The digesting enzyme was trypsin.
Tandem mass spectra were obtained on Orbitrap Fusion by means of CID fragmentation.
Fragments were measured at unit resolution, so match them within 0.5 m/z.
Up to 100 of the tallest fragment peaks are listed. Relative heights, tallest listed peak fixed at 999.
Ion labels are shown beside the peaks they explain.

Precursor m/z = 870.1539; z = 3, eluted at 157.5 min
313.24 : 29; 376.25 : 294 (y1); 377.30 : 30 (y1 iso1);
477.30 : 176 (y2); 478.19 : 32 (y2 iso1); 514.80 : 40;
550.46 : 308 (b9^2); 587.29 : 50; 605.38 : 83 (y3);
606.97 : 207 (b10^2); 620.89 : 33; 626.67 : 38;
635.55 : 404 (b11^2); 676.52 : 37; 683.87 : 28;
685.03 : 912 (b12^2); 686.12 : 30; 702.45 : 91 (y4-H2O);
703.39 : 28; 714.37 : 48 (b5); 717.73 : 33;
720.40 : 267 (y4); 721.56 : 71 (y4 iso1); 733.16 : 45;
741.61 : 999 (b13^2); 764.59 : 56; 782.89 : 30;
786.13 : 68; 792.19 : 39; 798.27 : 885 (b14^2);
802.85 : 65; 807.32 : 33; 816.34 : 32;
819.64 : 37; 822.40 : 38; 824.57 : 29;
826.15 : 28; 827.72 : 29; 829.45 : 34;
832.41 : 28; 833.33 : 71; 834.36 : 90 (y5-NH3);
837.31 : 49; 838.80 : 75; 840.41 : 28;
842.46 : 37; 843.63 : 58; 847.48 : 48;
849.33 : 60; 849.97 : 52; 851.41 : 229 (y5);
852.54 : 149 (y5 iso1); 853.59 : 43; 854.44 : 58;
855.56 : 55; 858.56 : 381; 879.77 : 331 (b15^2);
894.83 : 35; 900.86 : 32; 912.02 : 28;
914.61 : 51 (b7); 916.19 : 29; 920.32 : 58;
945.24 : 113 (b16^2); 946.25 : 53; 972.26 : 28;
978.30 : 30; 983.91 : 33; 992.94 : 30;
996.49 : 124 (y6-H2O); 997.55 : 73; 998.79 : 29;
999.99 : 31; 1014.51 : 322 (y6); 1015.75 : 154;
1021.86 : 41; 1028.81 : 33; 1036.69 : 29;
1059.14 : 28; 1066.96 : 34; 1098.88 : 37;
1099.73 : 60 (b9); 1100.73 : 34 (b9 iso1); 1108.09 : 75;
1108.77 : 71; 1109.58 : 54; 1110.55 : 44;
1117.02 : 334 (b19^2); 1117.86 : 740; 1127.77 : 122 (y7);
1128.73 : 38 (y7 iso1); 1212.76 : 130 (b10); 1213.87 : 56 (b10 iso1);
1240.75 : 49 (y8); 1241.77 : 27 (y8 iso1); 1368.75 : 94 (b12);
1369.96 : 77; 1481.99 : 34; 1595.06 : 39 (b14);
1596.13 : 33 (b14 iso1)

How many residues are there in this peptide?
Residues: 20.

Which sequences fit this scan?
1. [TMT6plex]-VANAESLNAIGVLIYMDQTK[TMT6plex] (confidence 99%)